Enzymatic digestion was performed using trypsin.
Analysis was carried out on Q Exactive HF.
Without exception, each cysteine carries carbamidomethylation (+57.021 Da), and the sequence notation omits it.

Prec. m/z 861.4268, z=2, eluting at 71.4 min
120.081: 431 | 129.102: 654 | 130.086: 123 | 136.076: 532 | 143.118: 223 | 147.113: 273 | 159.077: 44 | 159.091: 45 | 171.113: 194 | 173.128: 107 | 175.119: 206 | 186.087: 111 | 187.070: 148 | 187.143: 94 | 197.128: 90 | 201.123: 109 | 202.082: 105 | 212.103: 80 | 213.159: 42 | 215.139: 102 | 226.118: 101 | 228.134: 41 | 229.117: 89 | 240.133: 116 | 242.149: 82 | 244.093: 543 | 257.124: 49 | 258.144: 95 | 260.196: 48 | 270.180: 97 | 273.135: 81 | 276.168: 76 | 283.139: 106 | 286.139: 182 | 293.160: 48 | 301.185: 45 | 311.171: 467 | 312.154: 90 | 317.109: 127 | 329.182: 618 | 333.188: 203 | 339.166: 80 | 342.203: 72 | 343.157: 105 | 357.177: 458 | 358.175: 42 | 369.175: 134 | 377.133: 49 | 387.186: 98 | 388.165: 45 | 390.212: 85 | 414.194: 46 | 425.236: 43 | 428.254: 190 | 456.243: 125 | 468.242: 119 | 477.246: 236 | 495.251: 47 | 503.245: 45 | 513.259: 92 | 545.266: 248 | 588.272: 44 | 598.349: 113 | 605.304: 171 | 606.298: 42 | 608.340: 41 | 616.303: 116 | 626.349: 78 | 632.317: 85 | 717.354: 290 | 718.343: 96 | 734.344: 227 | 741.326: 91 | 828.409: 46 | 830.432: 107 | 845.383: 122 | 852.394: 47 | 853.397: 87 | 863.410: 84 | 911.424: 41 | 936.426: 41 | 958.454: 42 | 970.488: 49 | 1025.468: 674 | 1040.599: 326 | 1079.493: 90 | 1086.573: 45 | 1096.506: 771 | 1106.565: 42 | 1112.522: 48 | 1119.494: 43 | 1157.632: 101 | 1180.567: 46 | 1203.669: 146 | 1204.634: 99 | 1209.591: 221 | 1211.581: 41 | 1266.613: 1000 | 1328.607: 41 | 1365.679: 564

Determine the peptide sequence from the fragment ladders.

The precursor's neutral mass is 1720.839 Da, given m/z 861.4268 and charge 2+.

y series, read from the C-terminus, beginning at water plus a proton (19.018):
y1 147.113: +128.095 = K
y2 333.188: +186.075 = W
y3 390.212: +57.024 = G
y4 477.246: +87.034 = S
y5 605.304: +128.058 = Q
y6 734.344: +129.040 = E
y8 1025.468: +291.124 = a gap consistent with Q + Y
y9 1096.506: +71.038 = A
y10 1209.591: +113.085 = L/I
y11 1266.613: +57.022 = G
y12 1365.679: +99.066 = V
From the last y ion to the whole peptide (MH+): 356.17 = a stretch of undetermined residues

With a proton (1.007) as the starting point, the b ladder from the N-terminus reads:
b(n) 187.070: +186.063 = a gap consistent with W, or A + D, or E + G
b(n) 244.093: +57.023 = G
b(n) 357.177: +113.084 = L/I
b(n) 456.243: +99.066 = V
b(n) 626.349: +170.106 = a gap consistent with A + V, or G + L/I

The steps fix <186.063>GLVGLA<291.124>EQSGWK, where a mass stands for residues that they leave open. Read L as L or I.

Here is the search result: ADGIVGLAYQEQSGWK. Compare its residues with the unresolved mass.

186.063 Da is AD, whose residues add up to 186.064.
291.124 Da is YQ, whose residues add up to 291.122.
Total: 1720.842 Da calculated, 1720.839 Da from the precursor.

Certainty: confident, 99%
Fragment ions:
1266.61  y11
1096.51  y9
1025.47  y8
129.10  y1-H2O
329.18  a4
1365.68  y12
244.09  b3
136.08  Imm-Y
357.18  b4
147.11  y1
477.25  y4
734.34  y6
143.12  internal-GI-CO
1209.59  y10
333.19  y2
171.11  internal-GI
428.25  a5
286.14  internal-DGI
605.30  y5
187.07  b2
456.24  b5
130.09  y1-NH3
845.38  y7-NH3
270.18  internal-GIV
390.21  y3
242.15  internal-GLA
339.17  b4-H2O
626.35  b7
970.49  b10-H2O
495.25  b6-H2O
159.09  Imm-W
159.08  a2
588.27  y5-NH3
213.16  internal-IV
608.34  b7-H2O